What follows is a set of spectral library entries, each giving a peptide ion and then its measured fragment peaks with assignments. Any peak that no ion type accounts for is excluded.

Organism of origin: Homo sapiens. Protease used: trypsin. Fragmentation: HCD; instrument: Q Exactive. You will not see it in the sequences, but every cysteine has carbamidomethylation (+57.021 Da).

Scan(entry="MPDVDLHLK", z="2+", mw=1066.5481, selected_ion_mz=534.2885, peakList=[(84.0818, 140, "immonium K-NH3"), (86.0975, 571, "immonium L/I"), (88.0405, 112, "immonium D"), (104.0542, 999, "immonium M"), (110.0725, 153, "immonium H"), (129.1032, 262, "y1-H2O"), (130.0878, 143, "y1-NH3"), (147.1149, 321, "y1"), (185.0954, 85, "internal PD-CO"), (213.0884, 256, "internal PD"), (229.1229, 162, "internal DL"), (260.1977, 161, "y2"), (397.2602, 125, "y3"), (468.7670, 860, "y8++"), (510.3404, 120, "y4"), (625.3741, 143, "y5"), (677.3303, 138, "internal PDVDLH"), (724.4456, 216, "y6"), (839.4761, 428, "y7"), (936.5324, 467, "y8")])
ID confidence: 99%

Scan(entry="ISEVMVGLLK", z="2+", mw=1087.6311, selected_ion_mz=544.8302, peakList=[(84.0452, 68, "immonium E-H2O"), (84.0819, 91, "immonium K-NH3"), (86.0975, 999, "immonium L/I"), (102.0561, 75, "immonium E"), (104.0542, 38, "immonium M"), (130.0875, 36, "y1-NH3"), (147.1141, 102, "y1"), (173.1304, 52, "a2"), (183.1152, 49, "b2-H2O"), (660.3998, 55, "y6"), (759.4913, 48, "y7"), (888.5104, 33, "y8"), (975.5529, 80, "y9")])
ID confidence: 99%